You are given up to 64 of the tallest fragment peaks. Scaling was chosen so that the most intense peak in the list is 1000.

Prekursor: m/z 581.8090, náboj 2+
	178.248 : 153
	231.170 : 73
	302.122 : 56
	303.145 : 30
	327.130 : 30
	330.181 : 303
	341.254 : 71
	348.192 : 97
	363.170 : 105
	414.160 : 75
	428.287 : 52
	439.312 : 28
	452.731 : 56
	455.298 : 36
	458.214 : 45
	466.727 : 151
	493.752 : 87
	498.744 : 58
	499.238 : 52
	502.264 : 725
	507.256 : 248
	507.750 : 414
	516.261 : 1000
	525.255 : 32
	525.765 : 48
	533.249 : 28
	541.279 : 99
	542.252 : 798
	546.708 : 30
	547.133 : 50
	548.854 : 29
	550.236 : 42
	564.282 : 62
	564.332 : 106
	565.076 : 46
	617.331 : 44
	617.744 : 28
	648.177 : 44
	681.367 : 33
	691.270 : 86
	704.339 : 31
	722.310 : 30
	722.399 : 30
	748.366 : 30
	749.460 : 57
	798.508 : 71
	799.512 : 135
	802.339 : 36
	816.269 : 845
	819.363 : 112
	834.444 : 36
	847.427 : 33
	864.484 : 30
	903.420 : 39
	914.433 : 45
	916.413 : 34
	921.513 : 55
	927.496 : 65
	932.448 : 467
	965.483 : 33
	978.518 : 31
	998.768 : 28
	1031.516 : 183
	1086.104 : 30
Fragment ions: [(231.17, "y2 +VL"), (749.46, "y6"), (864.48, "y7 +D"), (978.52, "y8 +N"), (414.16, "b4"), (691.27, "b6 +YN"), (819.36, "b7 +K"), (932.45, "b8 +L"), (466.73, "b8++"), (1031.52, "b9 +V"), (516.26, "b9++"), (802.34, "b7-NH3"), (914.43, "b8-H2O"), (458.21, "b8-NH3++"), (507.26, "b9-H2O++"), (507.75, "b9-NH3++"), (327.13, "internal-PND"), (341.25, "internal-KLV"), (455.30, "internal-NKLV")]
Top hit: SPNDYNKLVL
Confidence: very strong
Modifications: none
Chemical formula: C52H83N13O17
Error: +0.4 ppm
Cleavages seen: 7 of 9
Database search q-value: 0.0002
Taxon: Homo sapiens
Residues the ladder does not order: S1-P2, Y5-N6

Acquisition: Sample: Homo sapiens. Immunopeptidome study searching for HLA class I ligands derived from upstream open reading frames (uORFs) in malignant and benign tissues to find tumor-associated antigens. This deposit holds only benign CD34-enriched hematopoietic progenitor cells from five donors, each measured in 3 to 5 technical replicate injections. Sample details: material: CD34-enriched hematopoietic progenitor cells from mobilized blood; clinical group: benign (no hematological malignancy); extract: HLA class I peptides (W6/32 immunoaffinity); method: nano-LC-MS/MS, Orbitrap Fusion Lumos, CID, positive. The workflow contained no protease digestion step. The peptide ions were fragmented by CID.